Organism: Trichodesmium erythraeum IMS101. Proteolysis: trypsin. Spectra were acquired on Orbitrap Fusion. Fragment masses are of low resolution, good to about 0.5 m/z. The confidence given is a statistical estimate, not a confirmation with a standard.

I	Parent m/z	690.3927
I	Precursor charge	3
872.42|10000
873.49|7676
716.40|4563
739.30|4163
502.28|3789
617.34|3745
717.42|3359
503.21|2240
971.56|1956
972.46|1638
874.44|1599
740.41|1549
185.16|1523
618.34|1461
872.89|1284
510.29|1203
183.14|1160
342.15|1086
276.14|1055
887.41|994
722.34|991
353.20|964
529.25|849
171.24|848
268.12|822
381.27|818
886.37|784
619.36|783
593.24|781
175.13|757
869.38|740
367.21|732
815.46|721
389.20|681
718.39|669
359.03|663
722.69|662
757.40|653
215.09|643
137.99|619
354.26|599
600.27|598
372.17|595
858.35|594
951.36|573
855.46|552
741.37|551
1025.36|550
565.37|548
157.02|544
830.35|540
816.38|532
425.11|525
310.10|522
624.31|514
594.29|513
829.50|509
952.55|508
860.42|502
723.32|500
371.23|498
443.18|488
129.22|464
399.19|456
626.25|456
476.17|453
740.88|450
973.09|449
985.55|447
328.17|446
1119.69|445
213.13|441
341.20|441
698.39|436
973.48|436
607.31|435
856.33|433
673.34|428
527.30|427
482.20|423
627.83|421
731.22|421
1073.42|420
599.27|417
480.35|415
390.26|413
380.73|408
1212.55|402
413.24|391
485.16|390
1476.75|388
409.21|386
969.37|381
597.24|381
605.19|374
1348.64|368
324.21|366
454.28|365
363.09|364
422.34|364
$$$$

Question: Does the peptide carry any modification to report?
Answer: No.

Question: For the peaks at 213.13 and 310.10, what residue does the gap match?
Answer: Gap: 96.97 | Match: proline (P) | Residue mass: 97.05

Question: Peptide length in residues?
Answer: It has 19 residues.

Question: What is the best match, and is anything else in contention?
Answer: VLPIGIENDFVGVVDLLTR (0.99)

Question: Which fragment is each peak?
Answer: y1 = 175.13, a2 = 185.16, b2 = 213.13, y2 = 276.14, b3 = 310.10, y3-18 = 371.23, y3-17 = 372.17, y3 = 389.20, b5 = 480.35, y4 = 502.28, y5-17 = 600.27, y5 = 617.34, y5 isotope = 618.34, b12^2+ = 627.83, y6-18 = 698.39, y6 = 716.40, b7 = 722.34, y13^2+ = 739.30, y7 = 815.46, y8-17 = 855.46, y8 = 872.42, y9 = 971.56, y18^2+ = 985.55, y13 = 1476.75

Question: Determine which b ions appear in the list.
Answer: b2, b3, b5, b7 and b12.

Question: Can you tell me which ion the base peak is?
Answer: m/z 872.42 represents y8, namely the last 8 residues (GVVDLLTR), charge 1+.

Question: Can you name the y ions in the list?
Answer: y1, y2, y3, y4, y5, y6, y7, y8, y9, y13 and y18.

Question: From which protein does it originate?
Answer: Elongation factor G 2 (fusA2, Q10W80), residues 161 to 179.